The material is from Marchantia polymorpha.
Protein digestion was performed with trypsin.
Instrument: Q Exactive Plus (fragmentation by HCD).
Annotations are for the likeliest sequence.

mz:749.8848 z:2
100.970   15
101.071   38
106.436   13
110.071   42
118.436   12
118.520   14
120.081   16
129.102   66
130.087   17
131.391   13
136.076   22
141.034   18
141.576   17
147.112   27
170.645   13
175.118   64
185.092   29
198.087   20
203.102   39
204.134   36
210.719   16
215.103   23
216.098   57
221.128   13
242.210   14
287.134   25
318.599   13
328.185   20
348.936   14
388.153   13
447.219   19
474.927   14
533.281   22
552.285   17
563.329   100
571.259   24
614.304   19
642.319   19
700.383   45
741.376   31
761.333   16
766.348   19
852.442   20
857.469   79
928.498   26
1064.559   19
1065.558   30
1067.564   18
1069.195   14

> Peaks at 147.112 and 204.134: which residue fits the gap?
Gap: 57.022 | Match: glycine (G) | Residue mass: 57.021

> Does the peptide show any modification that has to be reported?
Nope.

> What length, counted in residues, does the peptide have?
Residue count: 14.

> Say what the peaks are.
147.112: y1 | 204.134: y2 | 447.219: y4 | 857.469: y8 | 928.498: y9 | 1065.558: y10 | 533.281: y10++ | 216.098: b2 | 287.134: b3 | 571.259: b5 | 852.442: b8 | 129.102: y1-H2O | 130.087: y1-NH3 | 198.087: b2-H2O | 741.376: parent-NH3++ | 110.071: Imm-H | 120.081: Imm-F

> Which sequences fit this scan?
NTAFHAPLSLNEGK
Est. probability: 99%
Also possible: -

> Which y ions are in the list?
y1, y2, y4, y8, y9 and y10.

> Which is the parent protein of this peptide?
GST N-terminal domain-containing protein (Mp_6g01520, A0AAF6BMF4), residues 124 to 137.

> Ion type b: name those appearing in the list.
b2, b3, b5 and b8.

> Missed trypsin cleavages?
Count: 0.